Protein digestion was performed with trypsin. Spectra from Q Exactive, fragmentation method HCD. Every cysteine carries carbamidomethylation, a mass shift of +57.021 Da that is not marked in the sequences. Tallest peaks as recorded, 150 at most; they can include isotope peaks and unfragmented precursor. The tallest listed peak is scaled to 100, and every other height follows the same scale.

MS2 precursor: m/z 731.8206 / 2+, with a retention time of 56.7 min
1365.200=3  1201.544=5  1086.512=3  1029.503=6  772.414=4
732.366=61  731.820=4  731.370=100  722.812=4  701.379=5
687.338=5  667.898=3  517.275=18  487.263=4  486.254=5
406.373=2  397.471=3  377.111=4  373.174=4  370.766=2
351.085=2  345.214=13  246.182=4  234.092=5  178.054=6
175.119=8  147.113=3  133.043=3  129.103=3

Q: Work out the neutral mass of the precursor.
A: It comes to 1461.627 Da, via (m/z − 1.00728) × 2.

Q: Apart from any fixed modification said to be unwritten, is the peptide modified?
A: No, nothing to report.

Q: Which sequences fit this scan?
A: CTDGPCAVEQPTK
Probability: 99%

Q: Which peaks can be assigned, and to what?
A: 147.113 y1; 345.214 y3; 701.379 y6; 772.414 y7; 1029.503 y9; 1086.512 y10; 1201.544 y11; 377.111 b3; 129.103 y1-H2O; 133.043 a1; 234.092 a2; 722.812 precursor-H2O++

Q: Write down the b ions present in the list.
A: b3.

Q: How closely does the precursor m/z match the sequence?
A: The mass error is +2.6 ppm, as the calculated m/z is 731.8187.

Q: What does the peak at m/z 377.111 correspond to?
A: m/z 377.111 is assigned as b3, that is, the first 3 residues (CTD), charge 1+.